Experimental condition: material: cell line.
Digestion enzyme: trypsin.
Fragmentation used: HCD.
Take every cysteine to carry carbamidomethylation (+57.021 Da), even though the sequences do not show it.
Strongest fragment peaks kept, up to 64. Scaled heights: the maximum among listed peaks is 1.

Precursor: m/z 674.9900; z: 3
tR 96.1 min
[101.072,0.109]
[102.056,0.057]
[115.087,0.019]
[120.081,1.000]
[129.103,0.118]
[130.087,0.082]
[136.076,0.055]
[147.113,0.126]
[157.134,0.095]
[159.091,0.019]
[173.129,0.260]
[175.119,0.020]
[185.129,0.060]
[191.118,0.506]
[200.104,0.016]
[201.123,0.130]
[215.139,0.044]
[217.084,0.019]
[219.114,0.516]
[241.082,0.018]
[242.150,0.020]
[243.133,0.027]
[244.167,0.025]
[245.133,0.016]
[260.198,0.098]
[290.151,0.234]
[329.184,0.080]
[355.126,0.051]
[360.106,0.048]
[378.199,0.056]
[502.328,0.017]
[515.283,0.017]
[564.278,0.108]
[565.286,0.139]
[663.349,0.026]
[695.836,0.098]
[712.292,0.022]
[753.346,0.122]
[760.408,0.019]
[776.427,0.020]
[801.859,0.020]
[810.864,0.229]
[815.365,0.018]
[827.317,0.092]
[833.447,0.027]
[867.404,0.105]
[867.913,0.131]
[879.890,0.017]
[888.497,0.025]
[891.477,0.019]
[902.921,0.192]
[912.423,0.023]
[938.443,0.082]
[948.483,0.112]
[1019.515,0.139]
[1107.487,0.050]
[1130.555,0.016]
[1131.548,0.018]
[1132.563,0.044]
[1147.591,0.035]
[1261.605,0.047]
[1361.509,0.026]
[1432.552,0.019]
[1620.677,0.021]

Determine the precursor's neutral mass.
2021.948 Da, calculated as (m/z − 1.00728) × 3.

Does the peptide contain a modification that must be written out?
Yes. On the peptide: deamidation on N6.

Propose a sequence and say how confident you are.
{"FAALDN(deam)EEEDKEEEIIK": 0.99}

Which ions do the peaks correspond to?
[(102.056, "imm(E)"), (120.081, "imm(F)"), (129.103, "y1-18"), (130.087, "y1-17"), (147.113, "y1"), (157.134, "AL-28 internal"), (185.129, "AL internal"), (191.118, "a2"), (215.139, "EI-28 internal"), (219.114, "b2"), (243.133, "EI internal"), (260.198, "y2"), (290.151, "b3"), (360.106, "DN(deam)E internal"), (502.328, "y4"), (695.836, "y11^2"), (753.346, "y12^2"), (760.408, "y6"), (801.859, "y13-18^2"), (810.864, "y13^2"), (867.404, "y14^2"), (867.913, "y14^2 13C"), (888.497, "y7"), (902.921, "y15^2"), (938.443, "y16^2"), (1132.563, "y9"), (1261.605, "y10")]